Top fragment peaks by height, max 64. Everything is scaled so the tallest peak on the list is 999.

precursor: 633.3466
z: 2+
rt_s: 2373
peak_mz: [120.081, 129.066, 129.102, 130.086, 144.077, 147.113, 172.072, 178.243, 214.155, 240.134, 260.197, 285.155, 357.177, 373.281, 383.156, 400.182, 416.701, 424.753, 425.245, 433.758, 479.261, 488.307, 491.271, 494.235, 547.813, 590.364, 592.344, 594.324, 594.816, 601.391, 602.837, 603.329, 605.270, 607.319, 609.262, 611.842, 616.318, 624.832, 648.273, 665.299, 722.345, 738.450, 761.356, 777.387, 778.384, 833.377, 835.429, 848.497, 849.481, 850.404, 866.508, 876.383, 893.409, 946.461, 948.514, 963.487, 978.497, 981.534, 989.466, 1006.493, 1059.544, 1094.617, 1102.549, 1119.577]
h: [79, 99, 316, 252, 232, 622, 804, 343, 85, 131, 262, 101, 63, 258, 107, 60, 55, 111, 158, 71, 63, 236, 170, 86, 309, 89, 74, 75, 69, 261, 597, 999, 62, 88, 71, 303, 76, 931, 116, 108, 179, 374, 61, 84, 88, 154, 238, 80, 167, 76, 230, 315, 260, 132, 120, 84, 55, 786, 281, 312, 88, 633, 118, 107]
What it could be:
1) (+43.01)-QLDQHLDLLK: more likely than not
Ions assigned:
147.113  y1 +K
260.197  y2 +L
373.281  y3 +L
488.307  y4 +D
601.391  y5 +L
738.450  y6 +H
866.508  y7 +Q
433.758  y7^2+
981.534  y8 +D
491.271  y8^2+
1094.617  y9 +L
547.813  y9^2+
172.072  b1 +(+43.01)-Q
285.155  b2 +L
400.182  b3 +D
665.299  b5 +QH
778.384  b6 +L
893.409  b7 +D
1006.493  b8 +L
1119.577  b9 +L
129.102  y1-H2O
130.086  y1-NH3
848.497  y7-H2O
849.481  y7-NH3
424.753  y7-H2O^2+
425.245  y7-NH3^2+
383.156  b3-NH3
648.273  b5-NH3
761.356  b6-NH3
876.383  b7-NH3
989.466  b8-NH3
1102.549  b9-NH3
144.077  a1
978.497  a8
624.832  prec-NH3^2+
357.177  int. LDQ
479.261  int. HLDL
494.235  int. LDQH

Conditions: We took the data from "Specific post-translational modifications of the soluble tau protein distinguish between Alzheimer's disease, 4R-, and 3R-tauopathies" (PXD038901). Sampled organism(s): Homo sapiens. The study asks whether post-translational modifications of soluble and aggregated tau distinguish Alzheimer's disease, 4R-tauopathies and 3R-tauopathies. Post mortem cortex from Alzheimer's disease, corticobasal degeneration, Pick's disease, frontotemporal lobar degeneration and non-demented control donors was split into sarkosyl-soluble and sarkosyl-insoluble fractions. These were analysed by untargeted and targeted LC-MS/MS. Experimental condition: material: post mortem brain cortex. Digestion enzyme: trypsin. MS/MS on Orbitrap Fusion Lumos, fragmentation by HCD.